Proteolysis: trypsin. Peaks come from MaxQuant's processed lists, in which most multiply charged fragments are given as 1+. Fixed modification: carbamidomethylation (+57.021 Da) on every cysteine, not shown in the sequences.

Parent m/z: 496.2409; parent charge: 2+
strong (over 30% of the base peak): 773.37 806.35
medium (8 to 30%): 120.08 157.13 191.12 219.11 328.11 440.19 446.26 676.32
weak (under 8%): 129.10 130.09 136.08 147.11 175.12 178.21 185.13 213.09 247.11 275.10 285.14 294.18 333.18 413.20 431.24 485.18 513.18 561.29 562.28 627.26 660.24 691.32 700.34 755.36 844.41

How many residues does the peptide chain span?
Its length is 9 residues.

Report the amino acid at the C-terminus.
K, that is, lysine.

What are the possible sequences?
FAPDDIGEK
Chance of being right: 99%

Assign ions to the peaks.
147.11: y1, 333.18: y3, 446.26: y4, 561.29: y5, 676.32: y6, 773.37: y7, 844.41: y8, 219.11: b2, 129.10: y1-H2O, 130.09: y1-NH3, 755.36: y7-H2O, 191.12: a2, 213.09: internal PD, 328.11: internal PDD, 627.26: internal PDDIGE, 120.08: Imm-F

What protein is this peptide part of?
TBC1 domain family member 5 (LOC113500430, A0A7E5W974, Trichoplusia ni), residues 178 to 186.

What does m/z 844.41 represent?
Identity of m/z 844.41: y8 - the last 8 residues (APDDIGEK), charge 1+.